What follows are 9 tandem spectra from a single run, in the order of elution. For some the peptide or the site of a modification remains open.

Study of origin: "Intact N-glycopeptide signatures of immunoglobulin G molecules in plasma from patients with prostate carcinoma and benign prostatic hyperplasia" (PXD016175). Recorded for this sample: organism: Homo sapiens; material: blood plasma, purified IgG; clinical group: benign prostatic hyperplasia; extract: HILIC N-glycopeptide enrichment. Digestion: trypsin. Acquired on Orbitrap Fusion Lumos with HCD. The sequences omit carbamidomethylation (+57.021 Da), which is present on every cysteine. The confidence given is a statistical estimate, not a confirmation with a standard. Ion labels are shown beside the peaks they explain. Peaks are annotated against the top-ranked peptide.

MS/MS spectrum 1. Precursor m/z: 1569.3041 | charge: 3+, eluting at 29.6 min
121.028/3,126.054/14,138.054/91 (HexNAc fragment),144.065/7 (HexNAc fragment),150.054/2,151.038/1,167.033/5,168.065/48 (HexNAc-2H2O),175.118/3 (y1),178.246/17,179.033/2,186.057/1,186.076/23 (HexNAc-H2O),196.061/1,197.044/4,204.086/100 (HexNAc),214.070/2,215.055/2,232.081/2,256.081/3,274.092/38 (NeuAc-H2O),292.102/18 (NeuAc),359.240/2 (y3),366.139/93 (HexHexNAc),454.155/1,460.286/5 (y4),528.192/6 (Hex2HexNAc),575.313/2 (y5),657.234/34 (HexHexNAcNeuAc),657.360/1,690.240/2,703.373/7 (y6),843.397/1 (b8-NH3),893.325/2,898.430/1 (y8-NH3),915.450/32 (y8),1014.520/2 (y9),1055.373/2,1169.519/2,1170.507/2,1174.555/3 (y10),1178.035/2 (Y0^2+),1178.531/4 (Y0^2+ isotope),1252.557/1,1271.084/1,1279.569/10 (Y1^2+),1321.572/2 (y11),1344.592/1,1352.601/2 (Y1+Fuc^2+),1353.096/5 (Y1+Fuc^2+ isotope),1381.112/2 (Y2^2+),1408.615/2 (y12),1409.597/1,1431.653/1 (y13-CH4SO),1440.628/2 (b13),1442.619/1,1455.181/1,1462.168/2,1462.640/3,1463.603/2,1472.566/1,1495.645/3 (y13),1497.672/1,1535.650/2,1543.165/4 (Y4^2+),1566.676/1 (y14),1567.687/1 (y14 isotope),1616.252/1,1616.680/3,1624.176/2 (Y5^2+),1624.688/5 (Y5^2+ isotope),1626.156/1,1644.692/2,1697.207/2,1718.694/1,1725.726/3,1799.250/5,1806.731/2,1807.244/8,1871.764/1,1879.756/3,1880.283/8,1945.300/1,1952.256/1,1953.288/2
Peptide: GLTFQQN[Glycan:HexNAc4Hex5Fuc1NeuAc2]ASSM[Oxidation]CVPDQDTAIR - 0.90
Mods: an N-glycan of composition HexNAc4Hex5Fuc1NeuAc2 on N7 and oxidation on M11 | Precursor mass error: -0.6 ppm | Intensity explained: 81% | Bonds covered: 12 of 20 | Order not shown by the fragments: G1-N7, P14-D15, A19-I20

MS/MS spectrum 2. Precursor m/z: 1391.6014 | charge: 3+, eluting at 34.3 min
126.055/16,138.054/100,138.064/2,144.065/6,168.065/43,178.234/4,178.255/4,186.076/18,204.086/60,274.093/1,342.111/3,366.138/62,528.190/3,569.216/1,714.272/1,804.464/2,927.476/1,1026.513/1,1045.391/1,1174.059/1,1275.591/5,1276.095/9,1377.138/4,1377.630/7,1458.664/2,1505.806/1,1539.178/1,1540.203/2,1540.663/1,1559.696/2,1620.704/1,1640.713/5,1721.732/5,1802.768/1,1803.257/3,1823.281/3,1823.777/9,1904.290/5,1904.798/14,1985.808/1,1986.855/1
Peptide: no peptide assigned

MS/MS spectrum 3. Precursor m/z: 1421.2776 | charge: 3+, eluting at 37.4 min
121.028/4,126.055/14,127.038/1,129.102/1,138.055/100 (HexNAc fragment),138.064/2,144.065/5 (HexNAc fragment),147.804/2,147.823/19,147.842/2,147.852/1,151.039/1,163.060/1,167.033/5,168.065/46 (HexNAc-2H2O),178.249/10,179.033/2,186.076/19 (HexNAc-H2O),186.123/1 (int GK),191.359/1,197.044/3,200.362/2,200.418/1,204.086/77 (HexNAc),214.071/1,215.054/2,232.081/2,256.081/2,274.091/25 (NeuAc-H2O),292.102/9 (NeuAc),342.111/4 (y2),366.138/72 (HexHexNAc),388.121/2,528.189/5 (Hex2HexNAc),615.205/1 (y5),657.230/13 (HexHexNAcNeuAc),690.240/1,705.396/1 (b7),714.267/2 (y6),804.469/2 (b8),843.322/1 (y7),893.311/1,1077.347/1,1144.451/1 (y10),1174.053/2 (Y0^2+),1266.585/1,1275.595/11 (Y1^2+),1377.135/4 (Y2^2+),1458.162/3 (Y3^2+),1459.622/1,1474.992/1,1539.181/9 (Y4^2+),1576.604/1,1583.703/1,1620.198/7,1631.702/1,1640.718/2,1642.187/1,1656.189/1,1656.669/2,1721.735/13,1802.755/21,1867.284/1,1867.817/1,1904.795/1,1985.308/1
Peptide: LAGKPTHVN[Glycan:HexNAc4Hex5NeuAc1]VSVVMAEVDGTCY selected as M+1 - 0.90
Mods: an N-glycan of composition HexNAc4Hex5NeuAc1 on N9 | Intensity explained: 74% | Bonds covered: 7 of 21 | Order not shown by the fragments: L1-H7, N9-V12, V13-A15, D18-T20, C21-Y22

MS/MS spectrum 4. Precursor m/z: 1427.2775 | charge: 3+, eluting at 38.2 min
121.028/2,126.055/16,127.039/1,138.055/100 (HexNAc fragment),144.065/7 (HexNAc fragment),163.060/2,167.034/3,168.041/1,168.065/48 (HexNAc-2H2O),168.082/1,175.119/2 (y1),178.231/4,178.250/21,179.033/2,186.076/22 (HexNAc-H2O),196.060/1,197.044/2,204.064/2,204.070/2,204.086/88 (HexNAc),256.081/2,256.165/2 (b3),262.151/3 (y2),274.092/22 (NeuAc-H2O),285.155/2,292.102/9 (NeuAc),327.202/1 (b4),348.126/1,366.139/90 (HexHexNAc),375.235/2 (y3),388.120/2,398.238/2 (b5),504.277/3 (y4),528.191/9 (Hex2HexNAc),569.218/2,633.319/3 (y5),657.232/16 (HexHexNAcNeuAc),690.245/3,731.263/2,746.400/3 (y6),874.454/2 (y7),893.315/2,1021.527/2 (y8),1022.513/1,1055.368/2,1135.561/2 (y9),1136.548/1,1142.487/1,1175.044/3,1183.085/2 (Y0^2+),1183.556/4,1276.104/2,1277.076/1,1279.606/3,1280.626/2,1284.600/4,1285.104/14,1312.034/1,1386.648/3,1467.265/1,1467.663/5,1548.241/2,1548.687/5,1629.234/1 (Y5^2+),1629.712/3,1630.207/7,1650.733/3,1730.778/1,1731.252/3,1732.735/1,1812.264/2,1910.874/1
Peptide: AALAAFNAQNN[Glycan:HexNAc4Hex5NeuAc1]GSNFQLEEISR selected as M+1 - 0.90
Mods: an N-glycan of composition HexNAc4Hex5NeuAc1 on N11 | Intensity explained: 74% | Bonds covered: 12 of 21 | Order not shown by the fragments: A1-L3, F6-S13

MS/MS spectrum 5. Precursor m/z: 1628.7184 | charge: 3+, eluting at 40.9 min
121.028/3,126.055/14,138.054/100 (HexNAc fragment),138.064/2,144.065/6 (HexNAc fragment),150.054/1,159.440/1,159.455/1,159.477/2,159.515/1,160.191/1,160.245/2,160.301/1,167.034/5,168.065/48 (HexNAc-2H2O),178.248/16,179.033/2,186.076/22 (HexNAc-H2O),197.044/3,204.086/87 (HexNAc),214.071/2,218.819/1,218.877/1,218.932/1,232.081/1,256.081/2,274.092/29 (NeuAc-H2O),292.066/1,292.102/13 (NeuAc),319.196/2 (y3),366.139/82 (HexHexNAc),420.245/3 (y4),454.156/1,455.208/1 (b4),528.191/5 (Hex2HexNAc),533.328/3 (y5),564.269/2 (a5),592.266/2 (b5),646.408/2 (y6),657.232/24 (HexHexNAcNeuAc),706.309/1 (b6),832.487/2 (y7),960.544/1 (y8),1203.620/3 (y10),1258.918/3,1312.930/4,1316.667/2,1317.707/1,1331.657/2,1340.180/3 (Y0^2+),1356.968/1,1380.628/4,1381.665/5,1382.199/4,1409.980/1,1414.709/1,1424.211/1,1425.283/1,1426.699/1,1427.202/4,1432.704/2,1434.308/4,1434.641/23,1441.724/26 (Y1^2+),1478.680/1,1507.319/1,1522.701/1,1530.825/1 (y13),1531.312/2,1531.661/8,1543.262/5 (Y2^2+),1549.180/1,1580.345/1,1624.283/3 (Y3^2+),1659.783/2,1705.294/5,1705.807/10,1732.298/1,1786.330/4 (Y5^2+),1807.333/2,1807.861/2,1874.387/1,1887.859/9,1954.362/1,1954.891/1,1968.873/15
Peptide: MVSHHN[Glycan:HexNAc4Hex5NeuAc2]LTTGATLINEQWLLTTAK - 0.90
Mods: an N-glycan of composition HexNAc4Hex5NeuAc2 on N6 | Precursor mass error: -4.9 ppm | Intensity explained: 71% | Bonds covered: 11 of 23 | Order not shown by the fragments: M1-H4, L7-A11, T12-I14, N15-E16, T22-K24

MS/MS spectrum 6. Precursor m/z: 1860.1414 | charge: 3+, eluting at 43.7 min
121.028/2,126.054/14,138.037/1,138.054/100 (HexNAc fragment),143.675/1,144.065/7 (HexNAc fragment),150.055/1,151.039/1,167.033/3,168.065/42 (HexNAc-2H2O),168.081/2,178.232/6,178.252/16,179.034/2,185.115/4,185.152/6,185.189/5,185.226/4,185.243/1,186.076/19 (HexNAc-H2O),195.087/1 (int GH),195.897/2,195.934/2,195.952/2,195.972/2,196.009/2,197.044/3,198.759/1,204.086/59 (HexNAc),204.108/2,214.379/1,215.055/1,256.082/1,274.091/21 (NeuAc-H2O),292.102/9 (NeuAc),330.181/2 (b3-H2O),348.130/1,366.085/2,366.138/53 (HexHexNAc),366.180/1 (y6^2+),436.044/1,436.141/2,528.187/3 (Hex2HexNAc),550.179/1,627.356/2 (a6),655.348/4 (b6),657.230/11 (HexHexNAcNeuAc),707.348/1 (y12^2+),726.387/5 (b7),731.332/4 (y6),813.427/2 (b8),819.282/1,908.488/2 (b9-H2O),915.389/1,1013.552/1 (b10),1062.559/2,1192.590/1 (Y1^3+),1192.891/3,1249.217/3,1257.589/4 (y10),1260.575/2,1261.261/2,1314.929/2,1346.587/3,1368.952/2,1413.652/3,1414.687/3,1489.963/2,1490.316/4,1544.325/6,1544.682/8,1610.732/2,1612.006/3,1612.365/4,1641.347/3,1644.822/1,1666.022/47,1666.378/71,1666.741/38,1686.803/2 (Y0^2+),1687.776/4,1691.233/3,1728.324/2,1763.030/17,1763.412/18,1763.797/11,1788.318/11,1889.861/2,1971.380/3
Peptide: FSLLGHASISCTVEN[Glycan:HexNAc4Hex5NeuAc2]ETIGVWRPSPPTCEK selected as M+1 - 0.90
Mods: an N-glycan of composition HexNAc4Hex5NeuAc2 on N15 | Intensity explained: 48% | Bonds covered: 7 of 29 | Order not shown by the fragments: F1-H6, I9-S10, C11-I18, G19-V20, W21-S24, P25-K30

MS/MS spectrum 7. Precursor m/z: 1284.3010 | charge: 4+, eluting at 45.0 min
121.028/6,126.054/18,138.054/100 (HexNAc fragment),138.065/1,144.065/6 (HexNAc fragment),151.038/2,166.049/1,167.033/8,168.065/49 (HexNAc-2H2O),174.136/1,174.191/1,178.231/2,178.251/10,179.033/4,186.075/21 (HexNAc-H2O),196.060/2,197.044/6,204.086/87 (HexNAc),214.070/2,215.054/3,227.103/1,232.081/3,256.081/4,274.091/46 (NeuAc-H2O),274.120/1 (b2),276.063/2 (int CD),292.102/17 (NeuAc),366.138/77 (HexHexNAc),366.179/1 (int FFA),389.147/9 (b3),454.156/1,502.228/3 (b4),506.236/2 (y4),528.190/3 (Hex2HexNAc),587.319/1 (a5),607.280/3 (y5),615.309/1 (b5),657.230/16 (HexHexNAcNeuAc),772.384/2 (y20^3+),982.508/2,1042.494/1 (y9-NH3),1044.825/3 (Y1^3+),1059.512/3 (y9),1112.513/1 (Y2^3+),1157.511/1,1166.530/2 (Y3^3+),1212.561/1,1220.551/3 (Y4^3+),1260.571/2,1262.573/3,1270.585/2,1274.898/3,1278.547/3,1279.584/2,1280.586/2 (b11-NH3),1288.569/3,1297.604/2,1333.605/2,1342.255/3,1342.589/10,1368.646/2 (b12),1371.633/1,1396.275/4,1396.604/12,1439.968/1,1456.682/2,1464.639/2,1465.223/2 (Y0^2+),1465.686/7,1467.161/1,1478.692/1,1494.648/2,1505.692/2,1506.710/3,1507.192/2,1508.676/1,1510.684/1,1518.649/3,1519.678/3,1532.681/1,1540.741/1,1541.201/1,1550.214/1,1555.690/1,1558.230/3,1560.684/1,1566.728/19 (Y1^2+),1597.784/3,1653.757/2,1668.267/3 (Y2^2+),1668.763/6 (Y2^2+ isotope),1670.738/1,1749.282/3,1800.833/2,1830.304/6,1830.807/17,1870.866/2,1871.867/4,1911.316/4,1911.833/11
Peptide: ICDLLVANNHFAHFFAPQN[Glycan:HexNAc4Hex5NeuAc2]LTNMNK - 0.90
Mods: an N-glycan of composition HexNAc4Hex5NeuAc2 on N19 | Precursor mass error: -2.7 ppm | Intensity explained: 68% | Bonds covered: 8 of 24 | Order not shown by the fragments: I1-C2, V6-A12, H13-A16, P17-L20, N22-K25

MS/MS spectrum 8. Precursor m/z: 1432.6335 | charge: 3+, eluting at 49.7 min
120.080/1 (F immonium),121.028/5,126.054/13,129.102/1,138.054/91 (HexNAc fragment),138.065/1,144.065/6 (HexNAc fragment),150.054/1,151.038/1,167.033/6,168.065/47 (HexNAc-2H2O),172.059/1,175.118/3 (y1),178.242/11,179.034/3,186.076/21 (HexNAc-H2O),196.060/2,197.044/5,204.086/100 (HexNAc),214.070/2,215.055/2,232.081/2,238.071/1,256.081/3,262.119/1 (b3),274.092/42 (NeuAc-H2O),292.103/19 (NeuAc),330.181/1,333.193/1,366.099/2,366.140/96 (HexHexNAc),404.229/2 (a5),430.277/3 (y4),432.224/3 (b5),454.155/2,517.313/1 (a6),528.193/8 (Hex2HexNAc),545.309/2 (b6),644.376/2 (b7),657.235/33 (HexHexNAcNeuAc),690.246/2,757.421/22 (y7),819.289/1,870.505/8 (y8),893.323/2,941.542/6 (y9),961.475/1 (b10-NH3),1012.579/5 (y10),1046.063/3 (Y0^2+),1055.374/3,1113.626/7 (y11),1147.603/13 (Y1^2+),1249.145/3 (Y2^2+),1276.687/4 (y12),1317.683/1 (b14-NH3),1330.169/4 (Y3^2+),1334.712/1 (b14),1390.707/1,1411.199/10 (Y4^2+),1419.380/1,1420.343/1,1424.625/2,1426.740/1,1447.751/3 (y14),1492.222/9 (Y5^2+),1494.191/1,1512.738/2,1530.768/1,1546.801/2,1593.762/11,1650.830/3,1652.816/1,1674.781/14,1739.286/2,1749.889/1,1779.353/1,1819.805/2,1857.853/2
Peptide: GFGVAIVGN[Glycan:HexNAc4Hex5NeuAc2]YTAALPTEAALR - 0.90
Mods: an N-glycan of composition HexNAc4Hex5NeuAc2 on N9 | Precursor mass error: -2.3 ppm | Intensity explained: 83% | Bonds covered: 12 of 20 | Order not shown by the fragments: G1-G3, V4-A5, G8-N9, P15-E17, A18-L20

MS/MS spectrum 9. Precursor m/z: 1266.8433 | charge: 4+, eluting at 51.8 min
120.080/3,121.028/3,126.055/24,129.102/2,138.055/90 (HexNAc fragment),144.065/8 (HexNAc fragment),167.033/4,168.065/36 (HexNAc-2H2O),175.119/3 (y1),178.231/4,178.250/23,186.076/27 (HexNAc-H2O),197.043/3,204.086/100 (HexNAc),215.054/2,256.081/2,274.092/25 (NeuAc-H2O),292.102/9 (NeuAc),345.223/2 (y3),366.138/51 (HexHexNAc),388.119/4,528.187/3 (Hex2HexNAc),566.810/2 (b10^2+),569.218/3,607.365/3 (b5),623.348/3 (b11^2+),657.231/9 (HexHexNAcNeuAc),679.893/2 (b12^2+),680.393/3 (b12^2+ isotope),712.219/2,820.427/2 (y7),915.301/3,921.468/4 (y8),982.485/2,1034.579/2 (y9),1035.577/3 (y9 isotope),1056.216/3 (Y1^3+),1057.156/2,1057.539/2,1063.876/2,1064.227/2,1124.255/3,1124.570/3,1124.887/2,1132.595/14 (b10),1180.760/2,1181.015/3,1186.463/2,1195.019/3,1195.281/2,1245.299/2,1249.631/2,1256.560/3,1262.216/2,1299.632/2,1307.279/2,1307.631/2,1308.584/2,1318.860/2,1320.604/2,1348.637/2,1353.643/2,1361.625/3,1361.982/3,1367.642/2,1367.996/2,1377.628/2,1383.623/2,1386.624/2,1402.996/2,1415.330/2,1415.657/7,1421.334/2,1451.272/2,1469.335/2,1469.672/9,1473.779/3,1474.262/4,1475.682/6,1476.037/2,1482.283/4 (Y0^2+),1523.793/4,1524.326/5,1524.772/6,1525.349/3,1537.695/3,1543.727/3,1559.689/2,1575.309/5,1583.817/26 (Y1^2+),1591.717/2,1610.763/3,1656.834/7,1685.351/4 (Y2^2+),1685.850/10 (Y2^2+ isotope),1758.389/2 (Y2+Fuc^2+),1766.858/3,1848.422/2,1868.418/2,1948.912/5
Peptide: LSLHRPALEDLLLGSEANLTCTLTGLR, glycosylated (about 2101 Da of glycan, composition uncertain) - 0.90